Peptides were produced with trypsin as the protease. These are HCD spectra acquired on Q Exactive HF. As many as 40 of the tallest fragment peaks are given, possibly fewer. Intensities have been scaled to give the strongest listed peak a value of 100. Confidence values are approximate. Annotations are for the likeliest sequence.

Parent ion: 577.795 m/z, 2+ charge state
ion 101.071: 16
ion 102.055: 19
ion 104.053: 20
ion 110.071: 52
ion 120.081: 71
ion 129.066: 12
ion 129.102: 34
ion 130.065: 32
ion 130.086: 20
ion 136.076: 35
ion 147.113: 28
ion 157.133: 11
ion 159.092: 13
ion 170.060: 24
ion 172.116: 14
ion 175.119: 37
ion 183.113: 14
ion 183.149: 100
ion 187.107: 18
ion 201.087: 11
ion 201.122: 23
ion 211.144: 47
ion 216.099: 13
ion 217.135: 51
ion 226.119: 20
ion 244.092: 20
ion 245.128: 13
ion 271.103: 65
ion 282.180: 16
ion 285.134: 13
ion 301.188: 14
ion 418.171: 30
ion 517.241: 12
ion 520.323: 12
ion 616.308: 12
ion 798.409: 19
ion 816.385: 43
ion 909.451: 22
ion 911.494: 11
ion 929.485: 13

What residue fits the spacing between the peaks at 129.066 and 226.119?
A difference of 97.053 is observed; it matches proline (P), residue mass 97.053.

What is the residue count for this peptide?
Residue count: 11.

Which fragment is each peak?
271.103 → y2 +HD
418.171 → y3 +F
517.241 → y4 +V
616.308 → y5 +V
816.385 → y7 +AE
129.066 → b2 +GA
226.119 → b3 +P
101.071 → a2
282.180 → int(APL)
102.055 → immonium E
110.071 → immonium H
120.081 → immonium F

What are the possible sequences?
GAPLAEVVFHD (firm, 99%)

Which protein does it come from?
Ribosomal protein L2 C-terminal domain-containing protein (PCOR1329_LOCUS60958, A0ABN9VT28, Prorocentrum cordatum), residues 98 to 108 (other genes whose proteins hold it: 1).